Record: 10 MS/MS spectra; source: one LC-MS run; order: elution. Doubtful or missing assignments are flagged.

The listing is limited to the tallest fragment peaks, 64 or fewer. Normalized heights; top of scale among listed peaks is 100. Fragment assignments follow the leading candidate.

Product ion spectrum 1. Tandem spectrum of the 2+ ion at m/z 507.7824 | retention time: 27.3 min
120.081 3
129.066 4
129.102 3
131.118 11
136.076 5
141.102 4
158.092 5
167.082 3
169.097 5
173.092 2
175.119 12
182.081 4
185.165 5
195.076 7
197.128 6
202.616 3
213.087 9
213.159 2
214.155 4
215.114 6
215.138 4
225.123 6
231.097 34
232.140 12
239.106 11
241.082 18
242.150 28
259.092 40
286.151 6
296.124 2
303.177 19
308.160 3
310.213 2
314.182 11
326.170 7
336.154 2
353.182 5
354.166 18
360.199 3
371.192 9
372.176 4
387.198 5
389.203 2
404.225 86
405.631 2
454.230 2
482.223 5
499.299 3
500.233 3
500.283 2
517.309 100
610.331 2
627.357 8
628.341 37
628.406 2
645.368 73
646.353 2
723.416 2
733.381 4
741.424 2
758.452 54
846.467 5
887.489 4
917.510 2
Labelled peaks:
| m/z | ion |
|---|---|
| 175.119 | y1 |
| 646.353 | y5 |
| 733.381 | y6 |
| 846.467 | y7 |
| 917.510 | y8 |
| 169.097 | b2 |
| 158.092 | y1-NH3 |
| 387.198 | y3-H2O |
| 628.341 | y5-H2O |
| 141.102 | a2 |
Suggested sequence: PALSLQETR
Assignment confidence: medium

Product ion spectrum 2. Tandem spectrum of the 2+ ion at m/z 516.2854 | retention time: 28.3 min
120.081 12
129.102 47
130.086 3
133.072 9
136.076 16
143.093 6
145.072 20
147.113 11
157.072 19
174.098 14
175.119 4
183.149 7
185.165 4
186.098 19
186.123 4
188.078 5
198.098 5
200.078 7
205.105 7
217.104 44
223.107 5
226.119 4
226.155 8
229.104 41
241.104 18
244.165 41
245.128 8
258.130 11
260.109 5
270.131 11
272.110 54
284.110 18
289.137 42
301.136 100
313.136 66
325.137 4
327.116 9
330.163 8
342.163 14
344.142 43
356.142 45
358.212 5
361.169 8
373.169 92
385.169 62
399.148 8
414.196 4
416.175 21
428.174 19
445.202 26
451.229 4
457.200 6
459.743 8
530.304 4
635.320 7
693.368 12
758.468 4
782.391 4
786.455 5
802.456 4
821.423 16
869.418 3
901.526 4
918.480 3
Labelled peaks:
| m/z | ion |
|---|---|
| 175.119 | y1 |
| 530.304 | y4 |
| 693.368 | y5 |
| 821.423 | y6 |
| 918.480 | y7 |
| 459.743 | y7++ |
| 451.229 | y7-NH3++ |
| 183.149 | a2 |
| 136.076 | Y immonium |
Suggested sequence: LPQYQLNR
Assignment confidence: medium

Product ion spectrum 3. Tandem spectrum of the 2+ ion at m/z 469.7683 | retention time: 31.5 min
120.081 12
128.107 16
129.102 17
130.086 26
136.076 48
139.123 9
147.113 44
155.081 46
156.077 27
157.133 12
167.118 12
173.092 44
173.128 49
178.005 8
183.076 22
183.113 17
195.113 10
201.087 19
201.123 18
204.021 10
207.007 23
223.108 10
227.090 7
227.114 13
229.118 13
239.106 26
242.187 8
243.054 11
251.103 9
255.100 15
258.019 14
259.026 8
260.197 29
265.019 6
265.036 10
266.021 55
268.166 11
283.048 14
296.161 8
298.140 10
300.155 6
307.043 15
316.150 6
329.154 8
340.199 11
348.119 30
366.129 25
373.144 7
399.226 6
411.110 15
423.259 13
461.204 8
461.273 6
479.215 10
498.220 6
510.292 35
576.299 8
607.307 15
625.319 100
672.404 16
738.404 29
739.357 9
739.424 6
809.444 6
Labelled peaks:
| m/z | ion |
|---|---|
| 156.077 | y1 |
| 227.114 | y2 |
| 340.199 | y3 |
| 201.123 | b2 |
| 183.113 | b2-H2O |
| 173.128 | a2 |
Suggested sequence: VTAEVVLAH
Assignment confidence: low

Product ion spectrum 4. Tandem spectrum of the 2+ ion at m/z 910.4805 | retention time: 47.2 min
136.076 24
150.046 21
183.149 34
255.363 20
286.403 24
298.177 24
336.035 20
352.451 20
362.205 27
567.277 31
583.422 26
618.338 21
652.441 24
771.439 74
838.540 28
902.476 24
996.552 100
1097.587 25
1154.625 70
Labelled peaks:
| m/z | ion |
|---|---|
| 362.205 | y4 |
| 771.439 | y9 |
| 996.552 | y11 |
| 1154.625 | y13 |
| 298.177 | b3 |
| 567.277 | b6 |
| 618.338 | y14-H2O++ |
| 183.149 | a2 |
Suggested sequence: PLSGPDVGTPQPAGLASGAK
Assignment confidence: fairly high
Elemental formula: C79H130N22O27
Source protein: Serine/threonine-protein kinase PAK 4 (PAK4, O96013)
Species: Homo sapiens

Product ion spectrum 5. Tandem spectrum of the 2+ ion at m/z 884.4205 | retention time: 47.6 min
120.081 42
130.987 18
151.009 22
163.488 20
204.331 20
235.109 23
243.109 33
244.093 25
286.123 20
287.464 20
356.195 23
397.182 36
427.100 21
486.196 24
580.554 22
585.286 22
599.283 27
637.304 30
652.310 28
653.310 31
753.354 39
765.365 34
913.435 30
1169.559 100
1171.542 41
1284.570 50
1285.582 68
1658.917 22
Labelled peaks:
| m/z | ion |
|---|---|
| 397.182 | y4 |
| 652.310 | y7 |
| 753.354 | y8 |
| 1169.559 | y12 |
| 585.286 | y12++ |
| 244.093 | b2 |
| 486.196 | b4 |
| 599.283 | b5 |
| 356.195 | int QNL |
Suggested sequence: DQQNLPYGVTPASPSGH
Assignment confidence: fairly high
Elemental formula: C76H114N22O27
Source protein: Serine/threonine-protein kinase MARK2 (MARK2, Q7KZI7)
Species: Homo sapiens

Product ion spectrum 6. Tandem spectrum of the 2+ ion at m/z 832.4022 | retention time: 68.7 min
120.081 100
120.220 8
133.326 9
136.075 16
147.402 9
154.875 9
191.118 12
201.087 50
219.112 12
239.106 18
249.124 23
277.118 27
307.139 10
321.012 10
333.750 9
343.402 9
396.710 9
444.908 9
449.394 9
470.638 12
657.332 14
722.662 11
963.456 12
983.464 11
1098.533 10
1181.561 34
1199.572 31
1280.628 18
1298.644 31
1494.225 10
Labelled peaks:
| m/z | ion |
|---|---|
| 219.112 | b2 |
| 657.332 | b6 |
| 1098.533 | b10 |
| 1199.572 | b11 |
| 1298.644 | b12 |
| 201.087 | y2-H2O |
| 1181.561 | b11-H2O |
| 1280.628 | b12-H2O |
| 191.118 | a2 |
| 249.124 | int FE-CO |
| 277.118 | int FE |
| 120.081 | F immonium |
Suggested sequence: AFLSTHPNTETVFEA
Assignment confidence: fairly high
Elemental formula: C75H110N18O25
Source protein: EKC/KEOPS complex subunit TP53RK (TP53RK, Q96S44)
Species: Homo sapiens

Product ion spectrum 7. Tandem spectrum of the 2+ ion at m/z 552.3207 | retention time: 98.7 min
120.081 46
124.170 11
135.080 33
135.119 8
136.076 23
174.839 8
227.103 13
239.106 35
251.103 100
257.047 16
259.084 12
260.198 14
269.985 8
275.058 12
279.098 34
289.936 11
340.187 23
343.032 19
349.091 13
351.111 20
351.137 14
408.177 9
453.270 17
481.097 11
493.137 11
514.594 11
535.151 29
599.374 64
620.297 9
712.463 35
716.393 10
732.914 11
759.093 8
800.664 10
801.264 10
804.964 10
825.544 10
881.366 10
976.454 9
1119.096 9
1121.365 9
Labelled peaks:
| m/z | ion |
|---|---|
| 260.198 | y2 |
| 599.374 | y5 |
| 712.463 | y6 |
| 825.544 | y7 |
| 279.098 | b2 |
| 251.103 | a2 |
| 340.187 | int LPE |
| 453.270 | int ILPE |
| 136.076 | Y immonium |
Suggested sequence: DYILPELLK
Assignment confidence: high
Elemental formula: C53H86N10O15
Source protein: Branched-chain alpha-ketoacid dehydrogenase kinase (BCKDK, O14874)
Species: Homo sapiens

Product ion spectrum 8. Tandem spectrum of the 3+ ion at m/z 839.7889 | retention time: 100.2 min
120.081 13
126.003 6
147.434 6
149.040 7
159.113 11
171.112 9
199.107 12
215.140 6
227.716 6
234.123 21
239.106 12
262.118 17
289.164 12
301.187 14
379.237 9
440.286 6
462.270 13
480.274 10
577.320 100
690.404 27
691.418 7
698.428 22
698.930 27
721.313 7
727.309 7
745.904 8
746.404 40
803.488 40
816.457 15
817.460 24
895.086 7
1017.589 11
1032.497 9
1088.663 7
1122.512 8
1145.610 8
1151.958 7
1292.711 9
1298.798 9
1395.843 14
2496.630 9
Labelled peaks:
| m/z | ion |
|---|---|
| 480.274 | y4 |
| 577.320 | y5 |
| 289.164 | y5++ |
| 690.404 | y6 |
| 803.488 | y7 |
| 1088.663 | y10 |
| 1298.798 | y12 |
| 1395.843 | y13 |
| 698.428 | y13++ |
| 262.118 | b2 |
| 721.313 | b6 |
| 1122.512 | b10 |
| 234.123 | a2 |
| 215.140 | int TI |
| 379.237 | int PPLA |
| 120.081 | F immonium |
| 698.930 | y13++ isotope |
Suggested sequence: NFTTQELSSNPPLATILIPPHAR
Assignment confidence: fairly high
Elemental formula: C113H181N31O34
Source protein: Glycogen synthase kinase-3 beta (GSK3B, P49841)
Species: Homo sapiens

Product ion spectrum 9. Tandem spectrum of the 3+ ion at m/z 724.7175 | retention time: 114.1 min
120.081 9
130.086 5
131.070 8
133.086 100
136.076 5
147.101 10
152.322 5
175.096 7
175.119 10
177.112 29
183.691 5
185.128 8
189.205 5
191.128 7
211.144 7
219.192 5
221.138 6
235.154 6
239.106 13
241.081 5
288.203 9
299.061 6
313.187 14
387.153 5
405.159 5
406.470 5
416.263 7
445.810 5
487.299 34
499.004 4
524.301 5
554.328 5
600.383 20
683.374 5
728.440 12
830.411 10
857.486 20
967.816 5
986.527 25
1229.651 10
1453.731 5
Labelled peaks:
| m/z | ion |
|---|---|
| 175.119 | y1 |
| 288.203 | y2 |
| 416.263 | y3 |
| 487.299 | y4 |
| 600.383 | y5 |
| 728.440 | y6 |
| 857.486 | y7 |
| 986.527 | y8 |
| 1229.651 | y11 |
| 185.128 | b2 |
| 313.187 | b3 |
| 554.328 | b5 |
| 683.374 | b6 |
| 830.411 | b7 |
| 387.153 | int EEQ |
Suggested sequence: LAQIQEM(+15.99)IGSVEEQLAQLR
Assignment confidence: high
Elemental formula: C92H158N26O32S
Source protein: Keratin, type I cytoskeletal 14 (KRT14, P02533)
Species: Homo sapiens

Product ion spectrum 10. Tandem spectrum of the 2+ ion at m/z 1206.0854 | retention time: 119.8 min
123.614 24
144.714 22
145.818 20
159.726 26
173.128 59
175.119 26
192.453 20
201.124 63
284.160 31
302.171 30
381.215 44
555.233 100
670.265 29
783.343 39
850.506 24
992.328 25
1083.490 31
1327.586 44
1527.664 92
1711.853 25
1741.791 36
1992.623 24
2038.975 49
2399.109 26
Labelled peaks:
| m/z | ion |
|---|---|
| 175.119 | y1 |
| 555.233 | y4 |
| 670.265 | y5 |
| 783.343 | y6 |
| 1327.586 | y11 |
| 1527.664 | y13 |
| 1741.791 | y15 |
| 2038.975 | y18 |
| 201.124 | b2 |
| 302.171 | b3 |
| 284.160 | b3-H2O |
| 173.128 | a2 |
Suggested sequence: TVTAPSLTIAENMADLIDGYC(+57.02)R
Assignment confidence: fairly high
Elemental formula: C102H167N27O36S2
Source protein: Focal adhesion kinase 1 (PTK2, Q05397)
Species: Homo sapiens

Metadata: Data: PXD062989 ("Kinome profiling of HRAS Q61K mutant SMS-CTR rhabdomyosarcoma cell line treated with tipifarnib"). The sample analysed here came from Homo sapiens. Conditions of this sample: strain: SMS-CTR; material: rhabdomyosarcoma cell line; genotype: HRAS Q61K mutant; extract: multiplexed kinase inhibitor bead enrichment. Cleavage enzyme: trypsin. Instrument and fragmentation method: Q Exactive HF, HCD.